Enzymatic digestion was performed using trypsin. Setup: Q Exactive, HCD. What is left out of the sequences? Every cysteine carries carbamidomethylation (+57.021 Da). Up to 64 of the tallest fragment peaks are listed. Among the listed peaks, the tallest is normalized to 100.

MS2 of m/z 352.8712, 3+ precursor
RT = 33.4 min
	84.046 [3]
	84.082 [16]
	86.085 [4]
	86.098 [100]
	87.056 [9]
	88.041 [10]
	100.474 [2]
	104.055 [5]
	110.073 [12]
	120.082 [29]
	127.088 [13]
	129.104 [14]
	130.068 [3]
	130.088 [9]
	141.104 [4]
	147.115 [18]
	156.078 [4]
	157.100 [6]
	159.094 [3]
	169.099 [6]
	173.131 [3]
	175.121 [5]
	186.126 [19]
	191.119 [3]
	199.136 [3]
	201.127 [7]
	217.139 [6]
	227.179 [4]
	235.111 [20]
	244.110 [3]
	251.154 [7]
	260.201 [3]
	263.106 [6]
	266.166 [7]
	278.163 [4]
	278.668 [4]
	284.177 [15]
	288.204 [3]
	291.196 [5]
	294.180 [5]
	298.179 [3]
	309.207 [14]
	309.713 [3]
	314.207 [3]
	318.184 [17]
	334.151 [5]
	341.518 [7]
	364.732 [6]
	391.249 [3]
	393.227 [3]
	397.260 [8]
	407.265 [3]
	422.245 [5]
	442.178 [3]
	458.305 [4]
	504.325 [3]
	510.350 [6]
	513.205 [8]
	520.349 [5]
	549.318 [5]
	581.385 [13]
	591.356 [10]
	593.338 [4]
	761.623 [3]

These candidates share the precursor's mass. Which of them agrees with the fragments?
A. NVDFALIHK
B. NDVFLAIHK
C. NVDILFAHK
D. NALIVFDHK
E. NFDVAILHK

Candidate A: NVDFALIHK. Match counts for b and y ions: 8 for A, 6 for B, 4 for C, 2 for D and 6 for E.

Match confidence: secure
Interpreted peaks:
| m/z | ion |
|---|---|
| 84.082 | imm. K-17 |
| 86.098 | imm. L/I |
| 87.056 | a_1 |
| 88.041 | imm. D |
| 110.073 | imm. H |
| 120.082 | imm. F |
| 129.104 | y_1-18 |
| 130.088 | y_1-17 |
| 147.115 | y_1 |
| 186.126 | a_2 |
| 199.136 | y_3^2+ |
| 227.179 | LI internal |
| 235.111 | DF-28 internal |
| 251.154 | IH internal |
| 263.106 | DF internal |
| 266.166 | y_2-18 |
| 284.177 | y_2 |
| 291.196 | y_5^2+ |
| 364.732 | y_6^2+ |
| 397.260 | y_3 |
| 422.245 | y_7^2+ |
| 510.350 | y_4 |
| 581.385 | y_5 |